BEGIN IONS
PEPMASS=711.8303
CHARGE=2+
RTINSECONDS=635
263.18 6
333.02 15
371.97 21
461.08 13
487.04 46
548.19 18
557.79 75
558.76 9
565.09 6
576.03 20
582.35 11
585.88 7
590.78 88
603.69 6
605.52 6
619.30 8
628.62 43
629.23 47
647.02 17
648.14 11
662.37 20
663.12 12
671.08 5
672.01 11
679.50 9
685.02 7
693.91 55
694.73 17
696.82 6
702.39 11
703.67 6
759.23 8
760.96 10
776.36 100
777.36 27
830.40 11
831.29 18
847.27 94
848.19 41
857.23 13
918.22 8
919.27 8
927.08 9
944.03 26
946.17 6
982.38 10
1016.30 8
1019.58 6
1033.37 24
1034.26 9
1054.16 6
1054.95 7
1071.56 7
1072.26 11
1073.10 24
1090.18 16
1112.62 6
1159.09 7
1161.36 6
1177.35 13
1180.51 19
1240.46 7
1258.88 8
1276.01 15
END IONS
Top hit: EIM(ox)DAANNSGASVK - 99%
Calculated mass: 1421.6457 Da
Error: +0.3 ppm
Bond coverage: 10 of 13
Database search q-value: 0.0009
Source protein: Small ribosomal subunit protein uS7 (rpsG, A0A2T5IPA7)
Protein positions: 123-136
Order taken from the database: E1-I2, G10-A11, V13-K14
What each peak is:
333.02  y3
461.08  y5
548.19  y6
662.37  y7
776.36  y8
847.27  y9
918.22  y10
1033.37  y11
1180.51  y12
590.78  y12^2
576.03  b5
647.02  b6
1090.18  b11
1177.35  b12
759.23  y8-NH3
1016.30  y11-NH3
371.97  b3-H2O
487.04  b4-H2O
629.23  b6-H2O
857.23  b8-H2O
1072.26  b11-H2O
619.30  a6
777.36  y8+i
848.19  y9+i
1034.26  y11+i

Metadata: The sample derives from Trichococcus patagoniensis. Peptides were produced with trypsin as the protease. Note that the data were acquired on LTQ Orbitrap with CID fragmentation. Low-resolution MS/MS; allow 0.5 m/z on fragment masses.